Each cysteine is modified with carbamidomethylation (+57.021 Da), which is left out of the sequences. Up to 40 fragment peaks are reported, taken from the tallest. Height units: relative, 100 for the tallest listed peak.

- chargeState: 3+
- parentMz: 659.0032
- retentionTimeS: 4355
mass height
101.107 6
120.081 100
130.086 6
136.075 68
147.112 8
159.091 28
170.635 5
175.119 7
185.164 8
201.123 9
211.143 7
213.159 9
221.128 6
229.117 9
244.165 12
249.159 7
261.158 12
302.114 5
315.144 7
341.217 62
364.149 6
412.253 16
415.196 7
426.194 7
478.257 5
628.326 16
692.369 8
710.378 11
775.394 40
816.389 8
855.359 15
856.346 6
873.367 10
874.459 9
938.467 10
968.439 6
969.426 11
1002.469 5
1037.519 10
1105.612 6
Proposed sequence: IGNPLAGSPMYVFTDAPPK, almost certain
Chemical formula: C91H139N21O26S | Cleavages seen: 9 of 18 | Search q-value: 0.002 | Protein match: Hemicentin-1-like (LOC116305919, A0A6P8IWL0) | Protein positions: 592-610 | Observed mass: 1973.988 Da
What each peak is:
immonium K: 101.107
immonium F: 120.081
y1-NH3: 130.086
immonium Y: 136.075
y1: 147.112
int(PL): 211.143
y2: 244.165
y3: 341.217
int(FTD): 364.149
y4: 412.253
b5-NH3: 478.257
y6: 628.326
b8-H2O: 692.369
b8: 710.378
y7: 775.394
y8: 874.459
b10: 938.467
y9: 1037.519

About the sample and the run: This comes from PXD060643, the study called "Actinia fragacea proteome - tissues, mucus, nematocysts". Sample organism: Actinia fragacea. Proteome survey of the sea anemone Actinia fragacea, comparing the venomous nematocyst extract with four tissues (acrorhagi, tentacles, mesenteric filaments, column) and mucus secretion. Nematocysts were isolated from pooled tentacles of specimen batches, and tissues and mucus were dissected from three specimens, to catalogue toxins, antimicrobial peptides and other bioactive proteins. The peptides result from digestion with trypsin. The data come from Q Exactive HF.